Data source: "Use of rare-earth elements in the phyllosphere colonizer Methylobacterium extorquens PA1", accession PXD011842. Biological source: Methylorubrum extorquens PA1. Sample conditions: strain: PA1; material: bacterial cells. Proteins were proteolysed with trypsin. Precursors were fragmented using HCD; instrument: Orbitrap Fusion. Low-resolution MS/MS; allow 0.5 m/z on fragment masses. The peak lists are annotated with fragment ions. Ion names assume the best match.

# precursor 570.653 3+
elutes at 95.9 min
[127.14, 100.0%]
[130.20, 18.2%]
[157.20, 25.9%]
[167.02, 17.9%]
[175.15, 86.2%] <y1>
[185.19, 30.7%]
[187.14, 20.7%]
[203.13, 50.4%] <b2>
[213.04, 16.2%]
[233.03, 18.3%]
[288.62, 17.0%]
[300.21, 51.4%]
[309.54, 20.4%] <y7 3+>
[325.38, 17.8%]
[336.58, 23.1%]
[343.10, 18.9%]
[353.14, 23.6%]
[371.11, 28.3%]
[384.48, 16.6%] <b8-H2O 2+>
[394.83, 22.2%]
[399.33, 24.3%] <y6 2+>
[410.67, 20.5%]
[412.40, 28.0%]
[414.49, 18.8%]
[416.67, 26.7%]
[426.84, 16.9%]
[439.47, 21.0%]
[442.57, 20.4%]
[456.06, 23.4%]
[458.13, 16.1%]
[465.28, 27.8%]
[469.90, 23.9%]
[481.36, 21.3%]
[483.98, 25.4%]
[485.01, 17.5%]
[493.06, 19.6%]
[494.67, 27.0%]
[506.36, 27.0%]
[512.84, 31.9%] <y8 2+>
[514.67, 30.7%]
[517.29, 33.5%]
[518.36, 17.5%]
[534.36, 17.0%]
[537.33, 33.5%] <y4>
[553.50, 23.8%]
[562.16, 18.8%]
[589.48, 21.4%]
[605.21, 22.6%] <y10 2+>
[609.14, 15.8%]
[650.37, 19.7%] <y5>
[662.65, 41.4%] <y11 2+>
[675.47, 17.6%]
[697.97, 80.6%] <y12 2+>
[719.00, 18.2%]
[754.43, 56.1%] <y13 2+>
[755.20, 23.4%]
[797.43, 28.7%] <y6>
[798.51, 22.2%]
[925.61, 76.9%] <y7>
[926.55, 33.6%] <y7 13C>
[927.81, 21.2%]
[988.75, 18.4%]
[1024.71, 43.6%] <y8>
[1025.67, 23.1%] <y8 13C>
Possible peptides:
1) AMLADALVQFLAYKR: high, 99%
PTMs: none | Molecular formula: C79H128N20O20S | Backbone bonds with an ion: 10 of 14 | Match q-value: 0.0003 | Measured neutral mass: 1708.937 Da | Residues whose order the peaks leave open: A1-M2, A6-L7, A12-K14